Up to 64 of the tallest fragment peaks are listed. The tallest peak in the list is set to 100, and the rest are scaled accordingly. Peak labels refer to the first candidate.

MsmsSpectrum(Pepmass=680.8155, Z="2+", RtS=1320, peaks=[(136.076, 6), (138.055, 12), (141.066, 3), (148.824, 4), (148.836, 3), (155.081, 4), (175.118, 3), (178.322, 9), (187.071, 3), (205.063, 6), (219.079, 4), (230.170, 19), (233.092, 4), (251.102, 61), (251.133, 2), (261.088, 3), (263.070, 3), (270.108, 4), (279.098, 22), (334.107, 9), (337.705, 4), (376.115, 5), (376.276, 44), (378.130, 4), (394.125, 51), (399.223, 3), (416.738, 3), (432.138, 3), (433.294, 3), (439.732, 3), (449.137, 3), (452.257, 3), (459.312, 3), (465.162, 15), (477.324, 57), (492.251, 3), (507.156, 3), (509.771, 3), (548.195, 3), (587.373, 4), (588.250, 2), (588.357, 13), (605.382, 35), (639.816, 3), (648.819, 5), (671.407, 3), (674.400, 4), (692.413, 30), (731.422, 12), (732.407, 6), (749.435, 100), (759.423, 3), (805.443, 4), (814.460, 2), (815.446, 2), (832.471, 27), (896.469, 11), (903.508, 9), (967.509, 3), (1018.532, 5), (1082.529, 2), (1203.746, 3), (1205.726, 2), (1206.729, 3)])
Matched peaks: 376.276 [y(1)] | 477.324 [y(2)] | 605.382 [y(3)] | 692.413 [y(4)] | 749.435 [y(5)] | 896.469 [y(6)] | 967.509 [y(7)] | 1082.529 [y(8)] | 279.098 [b(2)] | 394.125 [b(3)] | 465.162 [b(4)] | 459.312 [y(2)-H2O] | 587.373 [y(3)-H2O] | 588.357 [y(3)-NH3] | 674.400 [y(4)-H2O] | 731.422 [y(5)-H2O] | 732.407 [y(5)-NH3] | 832.471 [y(6)-CH4SO] | 439.732 [y(6)-H2O^2+] | 903.508 [y(7)-CH4SO] | 1018.532 [y(8)-CH4SO] | 261.088 [b(2)-H2O] | 376.115 [b(3)-H2O] | 548.195 [b(5)-CH4SO] | 251.102 [a(2)] | 648.819 [parent-CH4SO^2+] | 187.071 [internal-DA] | 205.063 [internal-M[+15.9949]G] | 219.079 [internal-AM[+15.9949]] | 334.107 [internal-DAM[+15.9949]] | 136.076 [immonium Y] | 230.170 [cleaved tag]
Top hit: DYDAM[+15.9949]GSQTK[+229.1629], probability 0.99
Modifications: oxidation on M5 and a TMT 6/10/11-plex tag on K10; Elemental formula: C53[13C]4H90N13[15N]O22S; Error: -1.1 ppm; Backbone bonds with an ion: 8 of 9; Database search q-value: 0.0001; Source protein: RuvB-like 2 (RUVBL2, Q9Y230); Protein positions: 214-223; Taxon: Homo sapiens; Precursor neutral mass: 1359.616 Da; Order not shown by the fragments: D1-Y2

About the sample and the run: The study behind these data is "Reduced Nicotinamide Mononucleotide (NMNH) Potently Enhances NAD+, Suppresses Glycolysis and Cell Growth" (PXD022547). Organism: Homo sapiens. Recorded for this sample: material: cultured cells. Proteins were subjected to digestion with trypsin. These are HCD spectra acquired on Orbitrap Fusion Lumos.